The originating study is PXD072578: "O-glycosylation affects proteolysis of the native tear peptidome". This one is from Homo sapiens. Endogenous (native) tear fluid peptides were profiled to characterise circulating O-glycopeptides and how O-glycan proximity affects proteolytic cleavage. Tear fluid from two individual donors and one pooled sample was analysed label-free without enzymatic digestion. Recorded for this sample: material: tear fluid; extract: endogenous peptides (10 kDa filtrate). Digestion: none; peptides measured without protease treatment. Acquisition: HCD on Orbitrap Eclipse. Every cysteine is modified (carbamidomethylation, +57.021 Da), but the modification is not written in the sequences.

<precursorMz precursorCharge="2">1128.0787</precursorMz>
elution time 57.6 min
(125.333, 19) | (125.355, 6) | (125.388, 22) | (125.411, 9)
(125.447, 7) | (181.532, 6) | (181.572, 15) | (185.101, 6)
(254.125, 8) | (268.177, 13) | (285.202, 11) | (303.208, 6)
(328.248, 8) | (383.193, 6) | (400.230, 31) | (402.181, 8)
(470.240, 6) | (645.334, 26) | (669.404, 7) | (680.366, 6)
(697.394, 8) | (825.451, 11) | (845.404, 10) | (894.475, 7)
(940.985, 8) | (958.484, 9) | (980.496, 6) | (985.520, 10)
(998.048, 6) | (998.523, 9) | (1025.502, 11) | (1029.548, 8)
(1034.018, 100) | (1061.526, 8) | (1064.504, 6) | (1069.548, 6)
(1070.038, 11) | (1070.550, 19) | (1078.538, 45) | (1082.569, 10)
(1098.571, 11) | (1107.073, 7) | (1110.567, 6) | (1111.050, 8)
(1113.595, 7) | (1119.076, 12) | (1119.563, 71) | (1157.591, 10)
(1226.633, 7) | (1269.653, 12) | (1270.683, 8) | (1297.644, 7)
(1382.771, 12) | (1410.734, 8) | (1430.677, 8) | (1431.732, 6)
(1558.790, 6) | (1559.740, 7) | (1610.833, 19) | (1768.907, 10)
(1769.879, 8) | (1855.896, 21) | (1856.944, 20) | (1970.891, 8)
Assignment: KRDSPIQCIQAIAENRADAV
Confidence: 99%
Mods: only the fixed ones
Molecular formula: C93H159N31O32S
Precursor mass error: -2.6 ppm
Share of listed intensity explained: 54%
Species: Homo sapiens
Measured neutral mass: 2254.143 Da
Assignments: b2-17 at 268.177 | b2 at 285.202 | b3 at 400.230 | IQC internal at 402.181 | b4-17 at 470.240 | y6 at 645.334 | a6 at 669.404 | b6-17 at 680.366 | b6 at 697.394 | b7 at 825.451 | y8 at 845.404 | b16^2+ at 940.985 | y9 at 958.484 | b18-17^2+ at 1025.502 | y10 at 1029.548 | b18^2+ at 1034.018 | b19^2+ at 1069.548 | b9 at 1098.571 | precursor-18^2+ at 1119.076 | precursor-17^2+ at 1119.563 | y11 at 1157.591 | b10 at 1226.633 | y12 at 1270.683 | b11 at 1297.644 | b12 at 1410.734 | y14 at 1558.790 | b14 at 1610.833 | y16 at 1768.907